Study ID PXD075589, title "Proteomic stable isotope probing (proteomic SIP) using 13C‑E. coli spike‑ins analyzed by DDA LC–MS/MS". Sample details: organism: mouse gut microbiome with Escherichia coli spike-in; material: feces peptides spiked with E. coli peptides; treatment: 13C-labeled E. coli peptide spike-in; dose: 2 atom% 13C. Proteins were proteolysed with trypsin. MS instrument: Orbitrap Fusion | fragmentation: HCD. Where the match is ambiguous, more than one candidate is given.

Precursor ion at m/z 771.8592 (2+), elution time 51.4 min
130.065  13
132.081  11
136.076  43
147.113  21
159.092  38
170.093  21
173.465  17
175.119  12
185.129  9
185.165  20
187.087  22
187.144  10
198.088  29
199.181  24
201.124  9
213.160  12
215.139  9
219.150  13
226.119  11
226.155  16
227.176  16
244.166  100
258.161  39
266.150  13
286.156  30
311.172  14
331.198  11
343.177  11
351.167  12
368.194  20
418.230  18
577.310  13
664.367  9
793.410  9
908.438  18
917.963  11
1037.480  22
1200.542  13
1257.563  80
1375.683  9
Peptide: VWGYEDEFVSSPK
Match confidence: 99%
Mods: none; Molecular formula: C72H99N15O23; Monoisotopic mass: 1541.7038 Da; Error: +0.0 ppm; Intensity explained: 58%; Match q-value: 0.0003; Neutral mass: 1541.704 Da; Order taken from the database: V1-W2, F8-V9
Matched peaks: 136.076 [Y immonium], 147.113 [y1], 159.092 [W immonium], 226.155 [y2-H2O], 244.166 [y2], 258.161 [a2], 286.156 [b2], 331.198 [y3], 343.177 [b3], 418.230 [y4], 664.367 [y6], 793.410 [y7], 908.438 [y8], 1037.480 [y9], 1200.542 [y10], 1257.563 [y11]